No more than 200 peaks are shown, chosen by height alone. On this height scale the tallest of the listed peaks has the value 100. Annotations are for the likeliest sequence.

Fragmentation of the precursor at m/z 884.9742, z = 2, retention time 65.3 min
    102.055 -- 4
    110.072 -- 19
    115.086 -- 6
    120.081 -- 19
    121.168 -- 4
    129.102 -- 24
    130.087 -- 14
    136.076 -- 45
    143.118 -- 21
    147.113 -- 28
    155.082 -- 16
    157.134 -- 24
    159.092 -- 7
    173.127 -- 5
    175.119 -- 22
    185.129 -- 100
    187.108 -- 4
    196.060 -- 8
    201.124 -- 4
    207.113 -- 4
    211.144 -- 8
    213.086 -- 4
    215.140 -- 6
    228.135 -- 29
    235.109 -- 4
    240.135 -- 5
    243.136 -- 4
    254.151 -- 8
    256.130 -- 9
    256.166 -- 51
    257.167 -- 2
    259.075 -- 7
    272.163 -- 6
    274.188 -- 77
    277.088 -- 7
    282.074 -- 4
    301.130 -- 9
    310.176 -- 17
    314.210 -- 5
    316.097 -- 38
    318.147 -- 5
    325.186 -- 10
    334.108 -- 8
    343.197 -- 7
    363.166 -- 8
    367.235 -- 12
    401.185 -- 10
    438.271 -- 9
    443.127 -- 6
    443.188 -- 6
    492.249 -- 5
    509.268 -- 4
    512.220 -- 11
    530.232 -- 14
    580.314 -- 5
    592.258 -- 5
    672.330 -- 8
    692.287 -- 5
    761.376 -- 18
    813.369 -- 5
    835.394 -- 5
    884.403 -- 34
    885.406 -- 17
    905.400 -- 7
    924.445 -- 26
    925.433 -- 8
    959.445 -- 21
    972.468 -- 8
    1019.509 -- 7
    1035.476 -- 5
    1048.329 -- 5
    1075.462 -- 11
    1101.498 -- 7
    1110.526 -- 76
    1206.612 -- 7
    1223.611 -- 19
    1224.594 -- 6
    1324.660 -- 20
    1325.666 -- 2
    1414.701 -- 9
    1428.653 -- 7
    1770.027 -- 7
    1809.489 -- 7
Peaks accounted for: 147.113 -> y1 +K, 310.176 -> y2 +Y, 509.268 -> y4 +QA, 672.330 -> y5 +Y, 835.394 -> y6 +Y, 972.468 -> y7 +H, 1101.498 -> y8 +E, 1414.701 -> y11 +SLL, 185.129 -> b2 +LA, 256.166 -> b3 +A, 129.102 -> y1-18, 130.087 -> y1-17, 492.249 -> y4-17, 157.134 -> a2, 314.210 -> int SLL, 363.166 -> int YQA, 102.055 -> immonium E, 110.072 -> immonium H, 136.076 -> immonium Y, 257.167 -> b3 iso1
Best candidate: LAAVSLLEHYYQAYK
Chance of being right: 0.99
Modifications: none; Chemical formula: C84H125N19O23; Mass error: +8.1 ppm; Backbone bonds with an ion: 10 of 14; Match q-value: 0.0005; Source protein: NAD-dependent epimerase/dehydratase domain-containing protein (TPHV1_10084, A0A0B7GUQ1); Residues: 153-167; Measured neutral mass: 1767.934 Da
Probably co-isolated: EM[Oxidation]GLTIWYTAAEDVR, 2+, precursor 885.93. Ions: 175.119 -> y1, 274.188 -> y2, 277.088 -> b2, 334.108 -> b3, 761.376 -> y7, 924.445 -> y8, 1110.526 -> y9, 1223.611 -> y10, 1324.660 -> y11

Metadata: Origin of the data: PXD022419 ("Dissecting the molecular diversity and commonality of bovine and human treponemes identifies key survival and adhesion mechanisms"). Digestion was done with trypsin. The instrument was Q Exactive.